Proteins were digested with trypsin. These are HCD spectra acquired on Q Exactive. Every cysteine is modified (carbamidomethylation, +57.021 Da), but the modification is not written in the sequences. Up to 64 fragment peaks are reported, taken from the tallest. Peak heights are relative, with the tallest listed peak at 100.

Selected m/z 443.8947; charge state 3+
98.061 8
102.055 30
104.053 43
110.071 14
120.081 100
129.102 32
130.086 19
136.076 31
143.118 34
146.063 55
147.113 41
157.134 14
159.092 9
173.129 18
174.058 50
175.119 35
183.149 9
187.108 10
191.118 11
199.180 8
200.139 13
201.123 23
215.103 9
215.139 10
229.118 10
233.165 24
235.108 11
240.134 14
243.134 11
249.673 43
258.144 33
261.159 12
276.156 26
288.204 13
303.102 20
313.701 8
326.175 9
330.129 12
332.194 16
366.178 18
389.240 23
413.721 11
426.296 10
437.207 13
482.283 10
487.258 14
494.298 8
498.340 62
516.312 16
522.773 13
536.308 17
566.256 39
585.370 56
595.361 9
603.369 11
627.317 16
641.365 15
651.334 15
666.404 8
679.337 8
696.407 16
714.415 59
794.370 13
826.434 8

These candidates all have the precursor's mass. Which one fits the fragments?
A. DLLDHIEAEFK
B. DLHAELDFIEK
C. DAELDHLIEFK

Candidate B.

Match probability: 99%
Assigned peaks:
y1 +K: 147.113
y2 +E: 276.156
y3 +I: 389.240
y4 +F: 536.308
y5 +D: 651.334
y5(2+): 326.175
b2 +DL: 229.118
b3 +H: 366.178
b5 +AE: 566.256
b6 +L: 679.337
b7 +D: 794.370
y1-H2O: 129.102
y1-NH3: 130.086
y2-H2O: 258.144
a2: 201.123
Imm-E: 102.055
Imm-H: 110.071
Imm-F: 120.081